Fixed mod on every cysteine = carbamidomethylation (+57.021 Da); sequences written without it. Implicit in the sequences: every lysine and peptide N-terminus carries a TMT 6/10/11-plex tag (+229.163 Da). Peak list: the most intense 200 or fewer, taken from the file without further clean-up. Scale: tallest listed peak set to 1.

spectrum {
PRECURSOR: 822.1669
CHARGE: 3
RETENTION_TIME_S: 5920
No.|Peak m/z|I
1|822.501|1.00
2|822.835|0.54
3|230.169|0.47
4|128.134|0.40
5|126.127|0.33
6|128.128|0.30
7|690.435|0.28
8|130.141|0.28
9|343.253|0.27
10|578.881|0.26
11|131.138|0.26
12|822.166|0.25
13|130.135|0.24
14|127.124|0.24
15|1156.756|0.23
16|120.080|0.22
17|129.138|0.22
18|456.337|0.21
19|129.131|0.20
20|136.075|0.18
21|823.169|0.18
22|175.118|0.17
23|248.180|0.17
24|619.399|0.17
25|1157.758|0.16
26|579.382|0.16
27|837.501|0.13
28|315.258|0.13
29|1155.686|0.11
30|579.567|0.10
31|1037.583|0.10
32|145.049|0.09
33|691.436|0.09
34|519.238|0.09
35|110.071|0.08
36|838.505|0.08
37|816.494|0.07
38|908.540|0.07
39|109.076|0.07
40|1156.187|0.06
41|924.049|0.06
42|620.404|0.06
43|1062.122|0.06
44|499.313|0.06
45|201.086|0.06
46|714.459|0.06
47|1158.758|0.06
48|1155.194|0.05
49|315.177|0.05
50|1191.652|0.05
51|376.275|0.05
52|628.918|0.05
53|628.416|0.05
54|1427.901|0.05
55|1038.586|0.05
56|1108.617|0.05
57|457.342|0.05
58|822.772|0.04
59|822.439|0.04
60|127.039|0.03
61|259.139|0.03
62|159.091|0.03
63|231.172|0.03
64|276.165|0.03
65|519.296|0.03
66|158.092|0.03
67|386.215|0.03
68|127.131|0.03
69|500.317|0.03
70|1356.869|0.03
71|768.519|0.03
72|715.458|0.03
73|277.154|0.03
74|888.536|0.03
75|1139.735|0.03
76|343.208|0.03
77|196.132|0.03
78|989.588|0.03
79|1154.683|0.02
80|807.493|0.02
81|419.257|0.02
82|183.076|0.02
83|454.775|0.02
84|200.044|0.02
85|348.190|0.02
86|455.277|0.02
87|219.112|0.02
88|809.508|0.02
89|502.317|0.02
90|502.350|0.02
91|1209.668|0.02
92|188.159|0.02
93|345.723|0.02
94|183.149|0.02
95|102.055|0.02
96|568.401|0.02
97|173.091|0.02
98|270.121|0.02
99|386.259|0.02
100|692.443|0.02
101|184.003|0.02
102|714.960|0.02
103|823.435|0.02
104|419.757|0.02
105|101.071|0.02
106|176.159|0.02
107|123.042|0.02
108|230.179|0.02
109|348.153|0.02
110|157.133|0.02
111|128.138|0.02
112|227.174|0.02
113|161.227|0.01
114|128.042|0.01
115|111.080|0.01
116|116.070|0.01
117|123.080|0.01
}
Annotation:
102.055	imm(E)
120.080	imm(F)
126.127	reporter ion
127.124	reporter ion
127.131	reporter ion
128.128	reporter ion
128.134	reporter ion
128.138	reporter ion
129.131	reporter ion
129.138	reporter ion
130.135	reporter ion
130.141	reporter ion
131.138	reporter ion
136.075	imm(Y)
158.092	y1-NH3+
173.091	internal-AT
175.118	y1+
183.076	internal-AE-H2O
201.086	internal-AE
219.112	internal-AF
230.169	intact tag
231.172	intact tag M+1
259.139	y2-NH3+
276.165	y2+
277.154	internal-LY
315.258	a1+
343.253	b1+
348.153	internal-FAE
348.190	internal-LYA
456.337	b2+
457.342	b2+ M+1
568.401	internal-PKI
578.881	y8++
579.382	y8++ M+1
619.399	b3+
620.404	b3+ M+1
628.416	y9++
628.918	y9++ M+1
690.435	b4+
691.436	b4+ M+1
692.443	b4+ M+2
714.459	y11++
714.960	y11++ M+1
715.458	y11++ M+2
768.519	internal-PKITV
809.508	a5+
816.494	precursor-NH3+++
822.166	precursor+++
837.501	b5+
838.505	b5+ M+1
908.540	b6+
1037.583	b7+
1038.586	b7+ M+1
1108.617	b8+
1139.735	y8-NH3+
1156.756	y8+
1157.758	y8+ M+1
1158.758	y8+ M+2
1191.652	b9-H2O+
1209.668	b9+
1356.869	y10+
1427.901	y11+
Call: LLYAFAEATVPKITVITR (prob. 0.99)
Chemical formula: C111[13C]8H196N24[15N]2O29; Monoisotopic mass: 2463.4871 Da; Protein match: Propionyl-CoA carboxylase beta chain, mitochondrial (Pccb, Q99MN9); Residues: 417-434; Measured neutral mass: 2463.479 Da

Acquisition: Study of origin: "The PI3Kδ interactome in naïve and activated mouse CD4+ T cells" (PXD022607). The sample was obtained from Mus musculus. Conditions of this sample: material: CD4+ T cell blasts; extract: streptavidin affinity purification; mixed: p110δ-AviTag vs control pull-down, unstimulated vs TCR-stimulated. Digestion protease: trypsin. Tandem mass spectra were obtained on Q Exactive Plus by means of HCD fragmentation.